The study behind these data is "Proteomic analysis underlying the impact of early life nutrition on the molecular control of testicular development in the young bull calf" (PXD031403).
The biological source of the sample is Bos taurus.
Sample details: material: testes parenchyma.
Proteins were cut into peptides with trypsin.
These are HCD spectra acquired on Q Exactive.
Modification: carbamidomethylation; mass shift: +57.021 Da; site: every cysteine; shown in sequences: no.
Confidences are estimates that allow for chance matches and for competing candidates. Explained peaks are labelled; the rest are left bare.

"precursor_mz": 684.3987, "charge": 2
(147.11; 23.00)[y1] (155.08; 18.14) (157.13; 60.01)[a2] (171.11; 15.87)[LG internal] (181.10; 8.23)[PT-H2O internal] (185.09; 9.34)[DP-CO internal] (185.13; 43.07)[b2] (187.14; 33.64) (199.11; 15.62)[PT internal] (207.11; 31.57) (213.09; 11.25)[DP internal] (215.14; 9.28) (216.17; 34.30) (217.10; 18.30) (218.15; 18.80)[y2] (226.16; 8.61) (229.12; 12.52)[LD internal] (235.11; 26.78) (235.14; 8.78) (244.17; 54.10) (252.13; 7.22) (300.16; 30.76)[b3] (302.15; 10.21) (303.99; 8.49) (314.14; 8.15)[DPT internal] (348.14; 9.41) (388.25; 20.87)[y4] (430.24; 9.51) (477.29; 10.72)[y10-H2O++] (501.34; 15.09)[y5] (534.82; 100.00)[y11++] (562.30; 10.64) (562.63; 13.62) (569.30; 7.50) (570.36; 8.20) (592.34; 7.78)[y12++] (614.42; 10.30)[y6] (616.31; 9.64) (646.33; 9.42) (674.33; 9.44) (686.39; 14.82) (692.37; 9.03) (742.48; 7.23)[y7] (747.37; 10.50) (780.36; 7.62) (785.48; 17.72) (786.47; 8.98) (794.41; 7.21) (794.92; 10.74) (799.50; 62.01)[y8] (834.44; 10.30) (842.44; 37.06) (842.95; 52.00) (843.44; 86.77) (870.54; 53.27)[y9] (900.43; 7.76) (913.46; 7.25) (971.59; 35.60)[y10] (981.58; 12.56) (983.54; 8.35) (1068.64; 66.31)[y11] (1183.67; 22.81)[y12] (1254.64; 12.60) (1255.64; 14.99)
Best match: ALDPTAGQLLGLAK
Probability correct: 99%
Mods: none
Precursor error: +0.6 ppm
Share of listed intensity explained: 49%
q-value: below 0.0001
Protein: Nucleoporin 210 (NUP210, F1MPW7)
Taxon: Bos taurus
Observed mass: 1366.783 Da
Order not shown by the fragments: A1-L2, G11-L12